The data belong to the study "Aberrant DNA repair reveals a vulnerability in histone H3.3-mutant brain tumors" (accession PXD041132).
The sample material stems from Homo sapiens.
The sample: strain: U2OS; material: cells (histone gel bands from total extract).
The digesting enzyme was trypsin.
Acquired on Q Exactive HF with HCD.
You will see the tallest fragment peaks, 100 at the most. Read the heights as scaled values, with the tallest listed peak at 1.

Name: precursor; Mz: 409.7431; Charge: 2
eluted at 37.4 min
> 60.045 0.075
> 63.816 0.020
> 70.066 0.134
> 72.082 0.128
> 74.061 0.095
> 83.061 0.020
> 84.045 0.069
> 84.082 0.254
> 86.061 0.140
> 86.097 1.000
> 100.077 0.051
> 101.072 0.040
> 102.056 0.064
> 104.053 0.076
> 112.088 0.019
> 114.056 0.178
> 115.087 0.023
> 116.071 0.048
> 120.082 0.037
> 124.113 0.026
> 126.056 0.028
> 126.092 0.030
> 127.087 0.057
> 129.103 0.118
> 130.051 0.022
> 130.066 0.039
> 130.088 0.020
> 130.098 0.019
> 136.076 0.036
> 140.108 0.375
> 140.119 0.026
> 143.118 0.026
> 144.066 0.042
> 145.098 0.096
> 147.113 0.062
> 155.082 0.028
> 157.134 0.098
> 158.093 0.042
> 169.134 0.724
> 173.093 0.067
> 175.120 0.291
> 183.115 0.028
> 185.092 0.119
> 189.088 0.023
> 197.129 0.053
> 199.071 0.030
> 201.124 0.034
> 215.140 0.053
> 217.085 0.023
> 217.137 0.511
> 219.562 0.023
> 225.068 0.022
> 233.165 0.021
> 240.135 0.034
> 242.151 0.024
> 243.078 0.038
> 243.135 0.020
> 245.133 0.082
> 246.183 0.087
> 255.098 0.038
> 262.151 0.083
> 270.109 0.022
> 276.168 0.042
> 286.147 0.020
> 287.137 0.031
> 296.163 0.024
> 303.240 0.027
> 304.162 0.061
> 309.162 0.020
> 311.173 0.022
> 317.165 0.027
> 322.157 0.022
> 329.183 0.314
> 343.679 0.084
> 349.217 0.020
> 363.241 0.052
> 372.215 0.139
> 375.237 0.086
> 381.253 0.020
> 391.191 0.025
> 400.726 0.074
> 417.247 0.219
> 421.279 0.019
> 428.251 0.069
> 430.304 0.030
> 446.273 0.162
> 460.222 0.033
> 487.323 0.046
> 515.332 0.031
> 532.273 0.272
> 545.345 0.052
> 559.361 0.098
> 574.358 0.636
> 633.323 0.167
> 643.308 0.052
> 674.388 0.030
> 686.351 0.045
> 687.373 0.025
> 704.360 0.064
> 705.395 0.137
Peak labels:
147.11 → y1
246.18 → y2
430.30 → y3
487.32 → y4
574.36 → y5
705.40 → y6
245.13 → b2
129.10 → y1-H2O
130.09 → y1-NH3
217.14 → a2
311.17 → int(SGK(prop)-H2O)
329.18 → int(SGK(prop))
428.25 → int(SGK(prop)V)
460.22 → int(MSGK(prop))
60.05 → imm S
72.08 → imm V
84.08 → imm K-NH3
86.10 → imm L/I
104.05 → imm M
Sequences that fit:
#1 LMSGK(prop)VK - 75%